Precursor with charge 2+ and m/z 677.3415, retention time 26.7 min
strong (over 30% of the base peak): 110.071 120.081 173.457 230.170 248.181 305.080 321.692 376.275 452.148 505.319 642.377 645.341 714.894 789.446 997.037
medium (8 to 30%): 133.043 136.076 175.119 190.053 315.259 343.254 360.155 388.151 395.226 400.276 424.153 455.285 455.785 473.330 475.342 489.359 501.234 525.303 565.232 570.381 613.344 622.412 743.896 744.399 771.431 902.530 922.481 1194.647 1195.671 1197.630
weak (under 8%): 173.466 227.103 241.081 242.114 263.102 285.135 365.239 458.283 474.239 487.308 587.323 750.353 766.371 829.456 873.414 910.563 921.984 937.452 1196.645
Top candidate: (ac)-M(ox)DFIFHEK(tmt) (confidence 99%)
Molecular formula: C60[13C]4H93N12[15N]O17S
Calculated mass: 1352.6638 Da
Bond coverage: 7 of 7
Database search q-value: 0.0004
Neutral mass: 1352.668 Da
Stretches of unproven order: none
Peak identities: 110.071 (H immonium) | 120.081 (F immonium) | 190.053 (b1) | 230.170 (intact tag) | 241.081 (b2-CH4SO) | 263.102 (int. DF) | 285.135 (int. FH) | 305.080 (b2) | 376.275 (y1) | 388.151 (b3-CH4SO) | 395.226 (y4²⁺) | 424.153 (a3) | 452.148 (b3) | 487.308 (y2-H2O) | 501.234 (b4-CH4SO) | 505.319 (y2) | 525.303 (y6²⁺) | 565.232 (b4) | 642.377 (y3) | 645.341 (p-CH4SO²⁺) | 771.431 (y4-H2O) | 789.446 (y4) | 902.530 (y5)

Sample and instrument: The sample comes from Homo sapiens. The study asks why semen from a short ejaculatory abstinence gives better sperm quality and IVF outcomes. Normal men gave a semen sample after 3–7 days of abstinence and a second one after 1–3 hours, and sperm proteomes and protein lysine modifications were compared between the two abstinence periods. Digestion protease: trypsin. Fragment spectra were generated by HCD and measured on Orbitrap Fusion.